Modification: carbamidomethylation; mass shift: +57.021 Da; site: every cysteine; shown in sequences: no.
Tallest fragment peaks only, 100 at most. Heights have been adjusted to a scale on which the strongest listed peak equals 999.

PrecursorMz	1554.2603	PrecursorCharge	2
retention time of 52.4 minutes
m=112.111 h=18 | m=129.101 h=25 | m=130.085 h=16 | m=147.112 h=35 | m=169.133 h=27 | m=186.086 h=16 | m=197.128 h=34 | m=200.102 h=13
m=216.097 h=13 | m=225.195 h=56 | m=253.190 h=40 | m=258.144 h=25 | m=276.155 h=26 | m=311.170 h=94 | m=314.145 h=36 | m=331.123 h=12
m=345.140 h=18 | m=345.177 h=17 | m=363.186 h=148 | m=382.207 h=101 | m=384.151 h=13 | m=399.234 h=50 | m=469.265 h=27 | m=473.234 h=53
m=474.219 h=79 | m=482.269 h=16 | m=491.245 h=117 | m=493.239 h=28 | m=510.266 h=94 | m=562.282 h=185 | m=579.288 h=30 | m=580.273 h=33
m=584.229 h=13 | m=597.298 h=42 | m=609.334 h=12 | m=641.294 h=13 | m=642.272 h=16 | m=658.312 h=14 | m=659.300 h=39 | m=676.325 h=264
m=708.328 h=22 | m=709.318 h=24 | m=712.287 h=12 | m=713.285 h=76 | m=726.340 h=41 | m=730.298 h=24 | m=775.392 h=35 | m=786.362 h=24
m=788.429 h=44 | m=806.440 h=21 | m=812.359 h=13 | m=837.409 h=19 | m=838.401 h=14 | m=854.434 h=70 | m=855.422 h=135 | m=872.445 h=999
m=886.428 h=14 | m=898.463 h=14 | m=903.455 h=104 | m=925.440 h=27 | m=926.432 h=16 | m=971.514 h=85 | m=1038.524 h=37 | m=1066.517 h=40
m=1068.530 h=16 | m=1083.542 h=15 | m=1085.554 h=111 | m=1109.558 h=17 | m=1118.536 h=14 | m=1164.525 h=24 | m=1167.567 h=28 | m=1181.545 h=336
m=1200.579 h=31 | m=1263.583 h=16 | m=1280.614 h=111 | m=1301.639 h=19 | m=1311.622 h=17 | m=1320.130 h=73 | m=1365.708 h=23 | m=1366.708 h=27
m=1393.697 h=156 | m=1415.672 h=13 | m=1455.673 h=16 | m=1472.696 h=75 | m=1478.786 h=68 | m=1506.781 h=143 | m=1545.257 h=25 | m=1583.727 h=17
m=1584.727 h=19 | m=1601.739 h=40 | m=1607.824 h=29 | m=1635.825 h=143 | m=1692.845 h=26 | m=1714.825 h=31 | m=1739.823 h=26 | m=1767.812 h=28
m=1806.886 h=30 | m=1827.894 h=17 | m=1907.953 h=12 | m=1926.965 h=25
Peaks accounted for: 147.112 -> y1 | 276.155 -> y2 | 363.186 -> y3 | 491.245 -> y4 | 562.282 -> y5 | 676.325 -> y6 | 775.392 -> y7 | 872.445 -> y8 | 971.514 -> y9 | 1085.554 -> y10 | 1200.579 -> y11 | 1301.639 -> y12 | 1415.672 -> y13 | 1472.696 -> y14 | 1601.739 -> y15 | 1714.825 -> y16 | 1827.894 -> y17 | 1926.965 -> y18 | 1320.130 -> y23++ | 253.190 -> b2 | 469.265 -> b4 | 788.429 -> b6 | 903.455 -> b7 | 1066.517 -> b8 | 1181.545 -> b9 | 1280.614 -> b10 | 1393.697 -> b11 | 1506.781 -> b12 | 1635.825 -> b13 | 1692.845 -> b14 | 1806.886 -> b15 | 1118.536 -> b19++ | 129.101 -> y1-H2O | 130.085 -> y1-NH3 | 258.144 -> y2-H2O | 345.177 -> y3-H2O | 473.234 -> y4-H2O | 474.219 -> y4-NH3 | 658.312 -> y6-H2O | 659.300 -> y6-NH3 | 854.434 -> y8-H2O | 855.422 -> y8-NH3 | 1068.530 -> y10-NH3 | 1455.673 -> y14-NH3 | 1583.727 -> y15-H2O | 1311.622 -> y23-NH3++ | 886.428 -> b7-NH3 | 1164.525 -> b9-NH3 | 1263.583 -> b10-NH3 | 112.111 -> a1 | 225.195 -> a2 | 1038.524 -> a8 | 1365.708 -> a11 | 1478.786 -> a12 | 1607.824 -> a13 | 1545.257 -> precursor-H2O++ | 169.133 -> int. VP-CO | 186.086 -> int. NA | 197.128 -> int. VP | 200.102 -> int. AQ | 216.097 -> int. NT | 311.170 -> int. NVP | 314.145 -> int. NAQ | 331.123 -> int. NTD | 345.140 -> int. QSE | 382.207 -> int. PVNA | 510.266 -> int. PVNAQ | 597.298 -> int. PVNAQS | 1366.708 -> a11 isotope | 1584.727 -> y15-H2O isotope
Peptide matches:
1. (+26)-IITDYRDYDVLIEGNTDNVPVNAQSEK	90%
Error: -1.1 ppm | Explained intensity: 88% | Bond coverage: 23 of 26 | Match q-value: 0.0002 | Measured neutral mass: 3106.506 Da

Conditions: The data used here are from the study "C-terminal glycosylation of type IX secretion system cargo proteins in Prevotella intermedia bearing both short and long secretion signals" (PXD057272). The sample derives from Prevotella intermedia ATCC 25611 = DSM 20706. Sample conditions: strain: ATCC 25611; medium: brain-heart infusion and tryptic soy broth with hemin, vitamin K and cysteine; time: 24 h growth. Protein digestion was performed with trypsin. Recorded on Orbitrap Fusion Lumos.